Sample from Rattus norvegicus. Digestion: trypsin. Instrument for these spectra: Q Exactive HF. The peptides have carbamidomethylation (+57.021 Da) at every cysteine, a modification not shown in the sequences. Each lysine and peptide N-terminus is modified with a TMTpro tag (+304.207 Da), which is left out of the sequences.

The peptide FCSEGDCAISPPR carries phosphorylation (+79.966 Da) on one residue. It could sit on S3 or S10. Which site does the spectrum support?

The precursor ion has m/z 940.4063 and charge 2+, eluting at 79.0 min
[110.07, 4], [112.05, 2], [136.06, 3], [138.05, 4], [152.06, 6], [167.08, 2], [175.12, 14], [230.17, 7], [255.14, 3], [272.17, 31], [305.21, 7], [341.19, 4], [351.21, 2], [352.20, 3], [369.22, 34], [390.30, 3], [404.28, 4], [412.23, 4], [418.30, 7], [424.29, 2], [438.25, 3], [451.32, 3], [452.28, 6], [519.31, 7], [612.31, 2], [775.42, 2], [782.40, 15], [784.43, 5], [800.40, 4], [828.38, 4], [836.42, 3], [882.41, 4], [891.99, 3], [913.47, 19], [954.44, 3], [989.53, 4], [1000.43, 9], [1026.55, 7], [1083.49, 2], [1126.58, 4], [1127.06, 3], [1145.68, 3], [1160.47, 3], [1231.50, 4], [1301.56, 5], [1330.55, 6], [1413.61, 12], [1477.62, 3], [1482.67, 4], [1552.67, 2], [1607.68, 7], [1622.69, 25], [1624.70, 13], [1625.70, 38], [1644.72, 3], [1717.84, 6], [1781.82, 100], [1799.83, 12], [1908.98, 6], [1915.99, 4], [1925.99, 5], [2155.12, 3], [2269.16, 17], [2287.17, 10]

The modification lies on S10, hence FCSEGDCAIS(ph)PPR. A modification at S10 accounts for b4 at 828.38, b6 at 1000.43 and b8 at 1231.50, whereas one at S3 does not.

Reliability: 0.99
Fragment annotation: [(175.12, "y1"), (272.17, "y2"), (369.22, "y3"), (452.28, "b1"), (612.31, "b2"), (828.38, "b4"), (1000.43, "b6"), (1160.47, "b7"), (1231.50, "b8"), (255.14, "y2-NH3"), (351.21, "y3-H2O"), (352.20, "y3-NH3"), (438.25, "y4-H3PO4"), (782.40, "y7-H3PO4"), (954.44, "y9-H3PO4"), (1083.49, "y10-H3PO4"), (1330.55, "y12-H3PO4"), (1413.61, "b10-H3PO4"), (424.29, "a1"), (305.21, "intact tag")]